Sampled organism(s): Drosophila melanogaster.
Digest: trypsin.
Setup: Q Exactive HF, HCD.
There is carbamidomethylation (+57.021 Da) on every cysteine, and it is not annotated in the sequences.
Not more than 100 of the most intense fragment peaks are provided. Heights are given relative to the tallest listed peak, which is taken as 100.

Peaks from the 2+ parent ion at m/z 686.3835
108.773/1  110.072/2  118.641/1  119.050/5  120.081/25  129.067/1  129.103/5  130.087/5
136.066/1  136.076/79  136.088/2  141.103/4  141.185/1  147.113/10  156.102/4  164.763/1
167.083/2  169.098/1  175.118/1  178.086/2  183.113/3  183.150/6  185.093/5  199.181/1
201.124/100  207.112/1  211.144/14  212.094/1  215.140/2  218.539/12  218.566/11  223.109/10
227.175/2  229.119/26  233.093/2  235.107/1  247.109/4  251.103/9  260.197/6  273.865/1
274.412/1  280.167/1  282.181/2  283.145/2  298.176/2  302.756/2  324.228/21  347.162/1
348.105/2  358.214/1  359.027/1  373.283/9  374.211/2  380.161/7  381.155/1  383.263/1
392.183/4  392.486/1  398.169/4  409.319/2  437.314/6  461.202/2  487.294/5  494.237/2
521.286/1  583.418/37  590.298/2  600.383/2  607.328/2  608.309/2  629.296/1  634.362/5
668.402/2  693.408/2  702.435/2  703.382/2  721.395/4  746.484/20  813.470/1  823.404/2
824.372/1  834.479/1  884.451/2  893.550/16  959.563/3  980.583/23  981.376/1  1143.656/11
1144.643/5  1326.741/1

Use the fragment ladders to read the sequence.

With a charge of 2+, the precursor at m/z 686.3835 amounts to 1370.752 Da as a neutral molecule.

Series: y; read from: C-terminus; start: water plus a proton (19.018):
y1 147.113: +128.095 = K
y2 260.197: +113.084 = L/I
y3 373.283: +113.086 = L/I
y5 583.418: +210.135 = a gap that fits L/I + P (order open)
y6 746.484: +163.066 = Y
y7 893.550: +147.066 = F
y8 980.583: +87.033 = S
y9 1143.656: +163.073 = Y
What remains between the final y ion and the whole peptide (MH+)? 228.10 = a gap that fits D + L/I, or E + V, or M + P, or N + N (order open)

Beginning at a proton (1.007), read the b ions from the N-terminus:
b2 229.119: +228.112 = a gap that fits D + L/I, or E + V, or M + P (order open)
b3 392.183: +163.064 = Y

Reading, N- to C-terminus: <228.112>YSFY<210.135>LLK (unresolved stretches are given as masses). Read L as L or I.

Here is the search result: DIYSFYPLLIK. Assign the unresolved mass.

228.112: DI, 228.111 by calculation
210.135: PL, 210.137 by calculation
Peptide mass: 1370.749 Da (calculated).

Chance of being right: 0.99
Peak identities:
imm F: 120.08
y1-18: 129.10
y1-17: 130.09
imm Y: 136.08
y1: 147.11
int. PL-28: 183.15
int. LL-28: 199.18
a2: 201.12
int. SF-28: 207.11
int. PL: 211.14
int. YS-28: 223.11
int. LL: 227.18
b2: 229.12
int. YS-18: 233.09
int. SF: 235.11
int. YS: 251.10
y2: 260.20
int. PLL: 324.23
y3: 373.28
int. YSF-18: 380.16
b3: 392.18
int. YSF: 398.17
int. PLLI: 437.31
b4-18: 461.20
int. YPLL: 487.29
y5: 583.42
y6: 746.48
y7: 893.55
y8: 980.58
y9: 1143.66